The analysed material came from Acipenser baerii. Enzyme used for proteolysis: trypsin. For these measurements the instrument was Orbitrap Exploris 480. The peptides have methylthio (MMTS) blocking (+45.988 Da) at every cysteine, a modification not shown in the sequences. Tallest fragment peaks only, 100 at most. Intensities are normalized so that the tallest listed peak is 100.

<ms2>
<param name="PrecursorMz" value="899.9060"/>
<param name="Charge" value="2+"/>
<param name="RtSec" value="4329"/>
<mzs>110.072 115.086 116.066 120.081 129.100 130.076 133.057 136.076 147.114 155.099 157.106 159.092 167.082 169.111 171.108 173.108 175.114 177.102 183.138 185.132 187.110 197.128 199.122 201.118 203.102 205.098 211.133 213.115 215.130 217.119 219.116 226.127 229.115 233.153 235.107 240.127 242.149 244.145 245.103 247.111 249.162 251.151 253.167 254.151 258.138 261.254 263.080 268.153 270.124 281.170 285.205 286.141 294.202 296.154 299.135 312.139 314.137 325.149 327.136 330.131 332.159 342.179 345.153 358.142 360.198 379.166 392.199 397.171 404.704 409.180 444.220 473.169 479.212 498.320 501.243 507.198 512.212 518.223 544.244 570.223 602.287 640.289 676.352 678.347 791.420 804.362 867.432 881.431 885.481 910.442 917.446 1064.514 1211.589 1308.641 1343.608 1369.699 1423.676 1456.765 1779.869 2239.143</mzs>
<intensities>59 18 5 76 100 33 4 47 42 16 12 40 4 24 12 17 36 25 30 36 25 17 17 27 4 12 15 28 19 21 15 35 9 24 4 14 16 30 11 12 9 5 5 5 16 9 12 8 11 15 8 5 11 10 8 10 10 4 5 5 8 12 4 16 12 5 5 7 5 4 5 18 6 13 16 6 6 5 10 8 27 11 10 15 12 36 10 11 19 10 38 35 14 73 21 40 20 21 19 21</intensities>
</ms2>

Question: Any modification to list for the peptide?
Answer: Yes; oxidation on M3 and oxidation on W9.

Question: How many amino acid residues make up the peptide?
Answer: 15 amino acid residues.

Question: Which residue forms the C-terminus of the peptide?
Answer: R = arginine.

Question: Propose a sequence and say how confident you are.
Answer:
1. EVM(+15.99)DPFFLW(+15.99)TGPDGR | high, 90%

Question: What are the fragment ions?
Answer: 444.220 = y4; 501.243 = y5 +G; 602.287 = y6 +T; 804.362 = y7 +W(+15.99); 917.446 = y8 +L; 1064.514 = y9 +F; 1211.589 = y10 +F; 1308.641 = y11 +P; 1423.676 = y12 +D; 229.115 = b2 +EV; 358.142 = b3-18; 473.169 = b4-18; 570.223 = b5-18; 392.199 = internal PFF; 120.081 = immonium F; 159.092 = immonium W

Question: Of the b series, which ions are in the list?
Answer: b2.

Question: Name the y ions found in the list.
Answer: y4, y5, y6, y7, y8, y9, y10, y11 and y12.

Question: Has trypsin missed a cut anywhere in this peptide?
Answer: No missed cleavages.

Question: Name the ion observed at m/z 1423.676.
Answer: Ion y12 is the peak at m/z 1423.676: the last 12 residues (DPFFLWTGPDGR), charge 1+.